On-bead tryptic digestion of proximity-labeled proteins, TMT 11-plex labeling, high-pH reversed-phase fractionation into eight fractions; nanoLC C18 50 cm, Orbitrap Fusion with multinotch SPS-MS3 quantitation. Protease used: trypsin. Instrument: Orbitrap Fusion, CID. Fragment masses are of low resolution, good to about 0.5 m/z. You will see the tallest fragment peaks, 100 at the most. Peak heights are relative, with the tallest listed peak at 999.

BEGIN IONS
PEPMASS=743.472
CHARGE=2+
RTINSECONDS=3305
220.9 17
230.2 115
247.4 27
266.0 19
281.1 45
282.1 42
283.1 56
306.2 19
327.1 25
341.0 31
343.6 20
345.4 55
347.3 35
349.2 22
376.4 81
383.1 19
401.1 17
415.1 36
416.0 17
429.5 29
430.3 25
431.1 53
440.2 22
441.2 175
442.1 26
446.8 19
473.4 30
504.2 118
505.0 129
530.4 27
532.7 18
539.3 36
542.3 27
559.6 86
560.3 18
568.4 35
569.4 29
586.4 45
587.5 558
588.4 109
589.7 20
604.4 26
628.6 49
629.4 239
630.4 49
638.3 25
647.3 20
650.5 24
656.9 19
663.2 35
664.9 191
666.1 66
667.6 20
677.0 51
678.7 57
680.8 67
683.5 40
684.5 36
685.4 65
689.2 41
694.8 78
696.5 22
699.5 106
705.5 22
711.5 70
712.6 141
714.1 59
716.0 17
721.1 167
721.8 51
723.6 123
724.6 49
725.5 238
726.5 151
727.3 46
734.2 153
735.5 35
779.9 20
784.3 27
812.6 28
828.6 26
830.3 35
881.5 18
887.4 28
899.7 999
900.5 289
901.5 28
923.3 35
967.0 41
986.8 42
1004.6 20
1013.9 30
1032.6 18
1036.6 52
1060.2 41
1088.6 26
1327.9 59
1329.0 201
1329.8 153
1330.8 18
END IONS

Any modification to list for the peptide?
Yes. The peptide carries the following: a TMT 6/10/11-plex tag on the N-terminus, a TMT 6/10/11-plex tag on K1 and a TMT 6/10/11-plex tag on K9.

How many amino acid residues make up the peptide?
The peptide has 9 residues.

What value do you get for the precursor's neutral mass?
Using (m/z − 1.00728) × 2, the mass is 1484.929 Da.

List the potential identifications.
[+229.1629]-K[+229.1629]PGSAGGPK[+229.1629]
Confidence: 0.99
Next best: none in contention

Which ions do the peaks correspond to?
376.4	y1
473.4	y2
530.4	y3
559.6	a1
587.5	y4 or b1
723.6	b3-H2O
828.6	b4
899.7	y8 or b5

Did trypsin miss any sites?
None present.

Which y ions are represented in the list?
y1, y2 and y3.

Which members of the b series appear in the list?
b4.

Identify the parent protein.
CLIP-associating protein 2 (CLASP2, O75122), residues 44 to 52.